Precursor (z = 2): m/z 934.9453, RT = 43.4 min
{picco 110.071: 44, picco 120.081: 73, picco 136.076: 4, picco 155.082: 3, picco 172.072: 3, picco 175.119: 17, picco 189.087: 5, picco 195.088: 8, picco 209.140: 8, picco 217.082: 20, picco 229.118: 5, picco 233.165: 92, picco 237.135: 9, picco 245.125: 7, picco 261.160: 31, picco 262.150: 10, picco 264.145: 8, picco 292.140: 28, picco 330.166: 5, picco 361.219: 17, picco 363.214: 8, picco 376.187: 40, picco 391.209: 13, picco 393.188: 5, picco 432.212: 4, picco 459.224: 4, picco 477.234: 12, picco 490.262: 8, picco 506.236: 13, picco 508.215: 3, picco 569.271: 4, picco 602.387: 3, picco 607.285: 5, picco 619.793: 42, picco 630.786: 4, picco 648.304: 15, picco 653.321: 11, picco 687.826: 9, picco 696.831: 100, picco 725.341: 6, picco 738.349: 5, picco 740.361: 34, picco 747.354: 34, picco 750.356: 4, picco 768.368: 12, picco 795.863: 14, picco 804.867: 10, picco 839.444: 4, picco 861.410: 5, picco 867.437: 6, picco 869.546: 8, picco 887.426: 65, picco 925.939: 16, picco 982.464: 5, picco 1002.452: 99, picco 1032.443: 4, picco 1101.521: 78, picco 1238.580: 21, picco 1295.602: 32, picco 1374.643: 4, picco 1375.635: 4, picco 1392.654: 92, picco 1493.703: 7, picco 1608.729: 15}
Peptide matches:
* FIDTPGHVDFSYEVSR, probability 99%
Formula: C85H121N21O27
Theoretical neutral mass: 1867.8741 Da
Matched intensity: 95%
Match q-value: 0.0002
Specificity: one end was not made by the enzyme
Stretches of unproven order: none
Peak annotations: {"110.071": "H immonium", "120.081": "F immonium", "136.076": "Y immonium", "155.082": "int. PG", "175.119": "y1", "189.087": "int. DT-CO", "195.088": "int. GH", "209.140": "int. HV-CO", "217.082": "int. DT", "229.118": "int. ID", "233.165": "a2", "237.135": "int. HV", "245.125": "y2-NH3", "261.160": "b2", "262.150": "y2", "292.140": "int. PGH", "330.166": "int. IDT", "361.219": "y3", "376.187": "b3", "391.209": "int. PGHV", "393.188": "int. TPGH", "459.224": "b4-H2O", "477.234": "b4", "490.262": "y4", "506.236": "int. PGHVD", "619.793": "y10^2", "648.304": "y11^2", "653.321": "y5", "687.826": "y12-H2O^2", "696.831": "y12^2", "738.349": "y13-H2O^2", "740.361": "y6", "747.354": "y13^2", "750.356": "b7-H2O", "768.368": "b7", "795.863": "y14-H2O^2", "804.867": "y14^2", "839.444": "a8", "861.410": "y15^2", "867.437": "b8", "887.426": "y7", "925.939": "precursor-H2O^2", "982.464": "b9", "1002.452": "y8", "1101.521": "y9", "1238.580": "y10", "1295.602": "y11", "1374.643": "y12-H2O", "1375.635": "y12-NH3", "1392.654": "y12", "1493.703": "y13", "1608.729": "y14"}

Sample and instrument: Protease used: trypsin. MS2 fragmentation method: HCD.